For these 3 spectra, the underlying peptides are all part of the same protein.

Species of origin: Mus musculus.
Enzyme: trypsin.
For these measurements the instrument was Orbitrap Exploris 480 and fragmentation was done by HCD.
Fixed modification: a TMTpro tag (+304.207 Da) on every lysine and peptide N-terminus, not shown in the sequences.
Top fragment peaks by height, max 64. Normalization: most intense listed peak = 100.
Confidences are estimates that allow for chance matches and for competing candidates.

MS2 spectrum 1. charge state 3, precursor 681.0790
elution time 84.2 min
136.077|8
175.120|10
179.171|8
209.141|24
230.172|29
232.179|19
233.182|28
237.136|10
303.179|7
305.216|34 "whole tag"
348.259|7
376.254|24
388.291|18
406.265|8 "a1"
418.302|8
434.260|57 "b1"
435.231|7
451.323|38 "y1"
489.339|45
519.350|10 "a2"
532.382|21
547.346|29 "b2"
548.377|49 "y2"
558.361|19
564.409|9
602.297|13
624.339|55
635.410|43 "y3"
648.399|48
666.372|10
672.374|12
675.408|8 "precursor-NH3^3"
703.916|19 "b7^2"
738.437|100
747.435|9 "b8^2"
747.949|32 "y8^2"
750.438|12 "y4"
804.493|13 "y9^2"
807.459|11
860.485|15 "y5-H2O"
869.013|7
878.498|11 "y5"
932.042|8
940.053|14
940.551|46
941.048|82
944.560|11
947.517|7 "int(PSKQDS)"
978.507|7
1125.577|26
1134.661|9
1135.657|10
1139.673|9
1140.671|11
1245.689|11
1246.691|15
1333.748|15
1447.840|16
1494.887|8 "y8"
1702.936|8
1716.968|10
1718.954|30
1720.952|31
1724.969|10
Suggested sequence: ELPSKQDSPK
Posterior probability: 99%

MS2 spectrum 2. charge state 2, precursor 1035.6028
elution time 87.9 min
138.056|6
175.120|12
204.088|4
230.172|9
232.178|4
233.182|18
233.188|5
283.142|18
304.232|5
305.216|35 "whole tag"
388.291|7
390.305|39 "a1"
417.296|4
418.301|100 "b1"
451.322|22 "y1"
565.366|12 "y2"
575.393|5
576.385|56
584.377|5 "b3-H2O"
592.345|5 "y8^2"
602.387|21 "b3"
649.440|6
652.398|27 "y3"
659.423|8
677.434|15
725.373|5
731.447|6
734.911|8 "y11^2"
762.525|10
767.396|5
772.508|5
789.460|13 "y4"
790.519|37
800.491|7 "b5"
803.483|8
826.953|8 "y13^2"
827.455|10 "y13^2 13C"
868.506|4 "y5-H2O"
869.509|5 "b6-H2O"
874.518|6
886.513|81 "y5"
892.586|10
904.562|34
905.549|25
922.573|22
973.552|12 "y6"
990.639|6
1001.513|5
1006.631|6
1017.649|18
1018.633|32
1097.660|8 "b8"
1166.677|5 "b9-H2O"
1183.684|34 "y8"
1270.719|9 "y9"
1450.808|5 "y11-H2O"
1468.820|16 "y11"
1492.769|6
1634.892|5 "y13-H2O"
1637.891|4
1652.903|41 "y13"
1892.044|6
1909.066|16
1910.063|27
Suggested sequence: LPSPTSPLSPHSNK
Posterior probability: 99%

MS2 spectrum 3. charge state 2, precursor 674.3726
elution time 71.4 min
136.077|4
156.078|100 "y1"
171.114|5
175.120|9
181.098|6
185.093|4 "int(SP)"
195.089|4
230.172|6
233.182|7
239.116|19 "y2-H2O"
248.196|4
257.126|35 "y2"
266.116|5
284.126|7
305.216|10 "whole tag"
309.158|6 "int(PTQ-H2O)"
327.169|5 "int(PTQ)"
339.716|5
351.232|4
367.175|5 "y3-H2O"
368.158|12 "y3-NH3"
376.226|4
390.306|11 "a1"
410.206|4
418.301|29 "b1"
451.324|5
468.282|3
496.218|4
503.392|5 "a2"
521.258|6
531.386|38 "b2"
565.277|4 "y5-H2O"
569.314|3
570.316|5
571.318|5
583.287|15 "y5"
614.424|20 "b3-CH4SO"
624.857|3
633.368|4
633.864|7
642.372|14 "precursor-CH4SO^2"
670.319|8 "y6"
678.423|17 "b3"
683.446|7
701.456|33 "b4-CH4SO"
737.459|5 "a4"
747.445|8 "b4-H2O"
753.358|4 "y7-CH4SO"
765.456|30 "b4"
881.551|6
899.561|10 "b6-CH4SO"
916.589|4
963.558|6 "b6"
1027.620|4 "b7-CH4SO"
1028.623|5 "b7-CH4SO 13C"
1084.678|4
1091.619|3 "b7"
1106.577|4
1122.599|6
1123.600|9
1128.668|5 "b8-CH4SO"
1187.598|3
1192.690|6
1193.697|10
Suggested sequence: LLM[+15.9949]SPTQTH
Posterior probability: 99%

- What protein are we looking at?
  Protein piccolo (Pclo, Q9QYX7).